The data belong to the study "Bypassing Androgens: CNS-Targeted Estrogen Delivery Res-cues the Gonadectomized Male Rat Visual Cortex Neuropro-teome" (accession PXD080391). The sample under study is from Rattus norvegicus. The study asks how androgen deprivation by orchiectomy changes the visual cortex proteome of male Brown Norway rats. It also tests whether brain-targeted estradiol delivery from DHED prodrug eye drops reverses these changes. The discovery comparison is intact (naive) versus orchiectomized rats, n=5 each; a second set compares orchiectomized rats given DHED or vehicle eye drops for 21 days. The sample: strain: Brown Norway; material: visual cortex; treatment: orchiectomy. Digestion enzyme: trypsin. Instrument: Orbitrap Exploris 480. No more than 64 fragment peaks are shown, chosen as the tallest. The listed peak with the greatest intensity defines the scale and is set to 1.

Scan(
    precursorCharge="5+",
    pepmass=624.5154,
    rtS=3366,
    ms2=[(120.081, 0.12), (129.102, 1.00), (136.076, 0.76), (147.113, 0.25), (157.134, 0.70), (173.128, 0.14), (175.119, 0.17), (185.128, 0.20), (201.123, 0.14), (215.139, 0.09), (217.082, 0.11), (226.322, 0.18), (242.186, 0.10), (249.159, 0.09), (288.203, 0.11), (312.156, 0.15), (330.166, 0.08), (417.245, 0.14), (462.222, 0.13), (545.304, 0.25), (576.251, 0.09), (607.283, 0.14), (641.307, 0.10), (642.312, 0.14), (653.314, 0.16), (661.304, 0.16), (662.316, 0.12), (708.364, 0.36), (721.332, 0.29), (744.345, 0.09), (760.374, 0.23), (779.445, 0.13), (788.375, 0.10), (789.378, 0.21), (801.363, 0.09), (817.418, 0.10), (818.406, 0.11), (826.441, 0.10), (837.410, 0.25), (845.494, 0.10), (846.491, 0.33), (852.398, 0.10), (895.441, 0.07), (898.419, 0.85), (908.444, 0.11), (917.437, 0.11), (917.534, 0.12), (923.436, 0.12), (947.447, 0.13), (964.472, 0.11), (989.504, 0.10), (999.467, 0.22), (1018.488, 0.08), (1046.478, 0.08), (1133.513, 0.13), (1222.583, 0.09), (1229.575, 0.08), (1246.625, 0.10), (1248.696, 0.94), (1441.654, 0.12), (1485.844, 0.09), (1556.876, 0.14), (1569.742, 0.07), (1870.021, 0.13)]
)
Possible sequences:
1. ALSDHHVYLEGTLLKPN[Deamidated]MVTPGHAC[Carbamidomethyl]TQK | 95%
Chemical formula: C136H216N38O42S2 | Theoretical neutral mass: 3117.5376 Da | Error: +1.0 ppm | Matched intensity: 48% | Bond coverage: 15 of 27 | Neutral mass: 3117.541 Da | Stretches of unproven order: A1-L2, S3-H6, L9-G11, P16-N17, M18-V19, A24-Q27
Fragment assignments: 129.102 y(1)-H2O, 898.419 y(8), 136.076 imm. Y, 157.134 a(2), 721.332 y(13)++, 147.113 y(1), 760.374 b(7), 999.467 y(9), 185.128 b(2), 661.304 b(6), 653.314 b(12)-H2O++, 607.283 y(5), 462.222 b(8)++, 1441.654 y(13), 923.436 b(8), 662.316 b(12)++, 801.363 y(7), 744.345 y(6), 1222.583 b(11), 1229.575 y(11), 1569.742 y(14), 895.441 a(8)